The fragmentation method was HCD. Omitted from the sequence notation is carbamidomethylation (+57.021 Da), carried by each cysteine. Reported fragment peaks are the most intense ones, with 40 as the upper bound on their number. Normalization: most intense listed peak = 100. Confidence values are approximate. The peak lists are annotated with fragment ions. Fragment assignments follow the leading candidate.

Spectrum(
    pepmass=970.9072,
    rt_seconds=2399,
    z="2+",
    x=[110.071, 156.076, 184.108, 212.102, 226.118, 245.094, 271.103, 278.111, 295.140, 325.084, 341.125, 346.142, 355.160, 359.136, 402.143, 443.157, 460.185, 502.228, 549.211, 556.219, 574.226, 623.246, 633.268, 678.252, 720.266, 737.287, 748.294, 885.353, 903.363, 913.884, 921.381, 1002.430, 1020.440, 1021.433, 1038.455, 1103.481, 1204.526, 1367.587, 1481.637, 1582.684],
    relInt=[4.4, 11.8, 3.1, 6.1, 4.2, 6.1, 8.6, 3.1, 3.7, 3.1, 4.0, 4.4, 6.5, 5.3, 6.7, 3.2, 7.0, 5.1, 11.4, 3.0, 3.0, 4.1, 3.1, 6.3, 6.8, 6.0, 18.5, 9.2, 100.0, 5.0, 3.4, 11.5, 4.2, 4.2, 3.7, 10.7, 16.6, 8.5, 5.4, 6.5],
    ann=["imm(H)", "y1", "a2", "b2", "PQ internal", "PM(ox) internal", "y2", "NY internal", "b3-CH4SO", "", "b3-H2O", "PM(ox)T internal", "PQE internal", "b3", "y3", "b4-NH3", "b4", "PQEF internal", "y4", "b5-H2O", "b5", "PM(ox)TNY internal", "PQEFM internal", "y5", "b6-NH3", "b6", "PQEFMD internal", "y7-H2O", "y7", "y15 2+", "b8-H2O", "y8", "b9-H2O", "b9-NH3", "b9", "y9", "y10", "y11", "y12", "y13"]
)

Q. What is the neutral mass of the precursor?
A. The m/z less the proton mass (1.00728), all multiplied by 2, is 1939.800 Da.

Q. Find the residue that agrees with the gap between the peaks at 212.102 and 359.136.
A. The spacing of 147.034 matches methionine (M) with oxidation, whose residue mass is 147.035.

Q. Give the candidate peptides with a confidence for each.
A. NPM(ox)TNYTTVPQEFMDH
Estimated confidence: secure